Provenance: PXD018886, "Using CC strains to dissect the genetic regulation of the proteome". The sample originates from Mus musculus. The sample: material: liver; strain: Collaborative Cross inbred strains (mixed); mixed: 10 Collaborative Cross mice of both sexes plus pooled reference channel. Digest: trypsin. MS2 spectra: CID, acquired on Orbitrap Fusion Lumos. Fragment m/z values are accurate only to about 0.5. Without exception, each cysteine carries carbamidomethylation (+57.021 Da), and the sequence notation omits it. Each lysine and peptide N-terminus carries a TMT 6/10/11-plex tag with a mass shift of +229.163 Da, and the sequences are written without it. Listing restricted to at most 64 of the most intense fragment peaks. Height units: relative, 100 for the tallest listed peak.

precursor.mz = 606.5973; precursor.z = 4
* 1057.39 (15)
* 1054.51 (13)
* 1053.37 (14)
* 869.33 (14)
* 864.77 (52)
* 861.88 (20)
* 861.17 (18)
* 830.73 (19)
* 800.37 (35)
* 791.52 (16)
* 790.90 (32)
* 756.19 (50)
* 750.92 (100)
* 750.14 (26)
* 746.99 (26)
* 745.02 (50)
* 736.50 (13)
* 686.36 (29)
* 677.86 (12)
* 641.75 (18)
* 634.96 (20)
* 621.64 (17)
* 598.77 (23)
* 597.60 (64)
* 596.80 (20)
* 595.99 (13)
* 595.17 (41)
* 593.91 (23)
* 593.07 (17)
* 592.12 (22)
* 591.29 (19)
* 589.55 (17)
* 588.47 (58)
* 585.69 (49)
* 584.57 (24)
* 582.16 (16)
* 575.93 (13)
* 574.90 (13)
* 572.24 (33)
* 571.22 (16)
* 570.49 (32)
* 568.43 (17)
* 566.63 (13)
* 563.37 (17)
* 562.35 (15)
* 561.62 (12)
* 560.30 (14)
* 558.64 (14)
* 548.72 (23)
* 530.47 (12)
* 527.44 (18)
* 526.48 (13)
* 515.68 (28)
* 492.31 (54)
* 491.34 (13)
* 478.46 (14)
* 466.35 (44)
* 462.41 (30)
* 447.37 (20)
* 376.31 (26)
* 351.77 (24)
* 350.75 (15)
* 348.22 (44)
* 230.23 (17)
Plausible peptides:
* KDNDVLVEEVEPAPVRR, probability 99%
Precursor mass error: +0.6 ppm
Intensity explained: 30%
Organism: Mus musculus
Precursor neutral mass: 2422.360 Da
Fragment ions:
348.22	y6++
351.77	b2++ or y9+++
462.41	y8++
466.35	b4++
527.44	y4
572.24	b6++
574.90	y15+++
591.29	y10++
686.36	b8++
746.99	y13++
750.92	b9++
800.37	b10++
861.88	y15++
864.77	b11++